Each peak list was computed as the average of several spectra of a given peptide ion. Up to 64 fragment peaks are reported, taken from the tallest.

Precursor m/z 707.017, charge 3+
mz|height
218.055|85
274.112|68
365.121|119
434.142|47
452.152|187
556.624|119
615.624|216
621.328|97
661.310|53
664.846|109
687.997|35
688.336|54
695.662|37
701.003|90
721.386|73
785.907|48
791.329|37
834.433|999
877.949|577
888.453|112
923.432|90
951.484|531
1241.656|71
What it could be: {"GC[+57.0215]FSPELSPGAKPESLTDVK": 0.90}
Mods: carbamidomethylation on C2
Theoretical neutral mass: 2118.0303 Da
Intensity explained: 85%
Bonds covered: 9 of 19
Residues the ladder does not order: P9-K12, P13-K20
Peak identities: 834.433 y16^2 | 877.949 y17^2 | 951.484 y18^2 | 452.152 b4 | 365.121 b3 | 888.453 y8 | 664.846 y13^2 | 621.328 y12^2 | 701.003 precursor-H2O^3 | 218.055 b2 | 721.386 y14^2 | 1241.656 y12 | 688.336 y19^3 isotope | 785.907 y15^2 | 434.142 b4-H2O | 791.329 b7 | 687.997 y19^3

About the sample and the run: Sample organism: Zea mays. Spectra were acquired by CID fragmentation.